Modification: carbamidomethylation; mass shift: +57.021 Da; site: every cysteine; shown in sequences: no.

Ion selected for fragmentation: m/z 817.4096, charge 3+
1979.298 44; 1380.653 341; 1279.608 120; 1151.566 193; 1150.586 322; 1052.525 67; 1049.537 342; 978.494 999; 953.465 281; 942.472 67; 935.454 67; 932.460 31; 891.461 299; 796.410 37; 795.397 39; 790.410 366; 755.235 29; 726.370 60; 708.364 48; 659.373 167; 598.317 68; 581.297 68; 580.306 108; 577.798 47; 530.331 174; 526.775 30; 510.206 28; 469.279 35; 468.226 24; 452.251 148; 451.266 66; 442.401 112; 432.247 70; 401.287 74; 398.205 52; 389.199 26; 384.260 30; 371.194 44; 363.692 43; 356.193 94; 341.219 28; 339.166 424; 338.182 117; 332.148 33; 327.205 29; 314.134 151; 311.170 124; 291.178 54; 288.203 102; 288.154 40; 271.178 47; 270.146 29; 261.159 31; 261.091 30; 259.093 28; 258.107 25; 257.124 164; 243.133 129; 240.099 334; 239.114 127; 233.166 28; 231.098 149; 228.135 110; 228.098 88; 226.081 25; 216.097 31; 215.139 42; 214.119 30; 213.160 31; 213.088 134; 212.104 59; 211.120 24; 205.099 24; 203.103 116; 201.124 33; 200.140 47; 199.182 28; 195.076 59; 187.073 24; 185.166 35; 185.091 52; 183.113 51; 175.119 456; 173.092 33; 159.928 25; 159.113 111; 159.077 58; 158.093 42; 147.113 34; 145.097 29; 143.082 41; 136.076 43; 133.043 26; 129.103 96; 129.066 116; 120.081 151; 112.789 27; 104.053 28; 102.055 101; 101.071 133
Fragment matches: 101.071 -> a1; 102.055 -> immonium E; 104.053 -> immonium M; 145.097 -> internal TA-CO; 158.093 -> y1-NH3; 159.077 -> internal SA; 173.092 -> internal TA; 175.119 -> y1; 183.113 -> internal VT-H2O; 185.166 -> internal VL-CO; 200.140 -> internal QV-CO; 201.124 -> internal VT; 203.103 -> internal TE-CO; 213.088 -> internal TE-H2O; 213.160 -> internal VL; 215.139 -> internal LE-CO; 216.097 -> internal QS; 228.135 -> internal QV; 231.098 -> internal TE; 239.114 -> b2-H2O; 240.099 -> b2-NH3; 243.133 -> internal LE; 257.124 -> b2; 258.107 -> internal EQ; 259.093 -> internal EE; 261.091 -> internal ME; 270.146 -> internal SVT-H2O; 271.178 -> y2-NH3; 288.154 -> internal SVT; 288.203 -> y2; 314.134 -> internal TET-H2O; 332.148 -> internal TET; 338.182 -> b3-H2O; 339.166 -> b3-NH3; 341.219 -> internal QVL; 356.193 -> b3; 371.194 -> internal LEQ; 384.260 -> y3-NH3; 401.287 -> y3; 451.266 -> b4-H2O; 452.251 -> b4-NH3; 469.279 -> b4; 530.331 -> y4; 580.306 -> b5-H2O; 581.297 -> b5-NH3; 598.317 -> b5; 659.373 -> y5; 708.364 -> b6-H2O; 726.370 -> b6; 790.410 -> y6; 795.397 -> b7-H2O; 891.461 -> y7; 953.465 -> b9-H2O; 978.494 -> y8; 1049.537 -> y9; 1052.525 -> b10-H2O; 1150.586 -> y10; 1279.608 -> y11; 1380.653 -> y12
Proposed peptides:
1. QQVLEQSASVTETASTMEEIIR (very high, 99%)
Modifications: none; Formula: C101H172N28O40S; Calculated mass: 2449.2006 Da; Intensity explained: 78%; Bond coverage: 17 of 21; Order taken from the database: S7-V10

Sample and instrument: Experimental condition: material: cell pellet. Peptides were produced with trypsin as the protease. Data acquired on Q Exactive.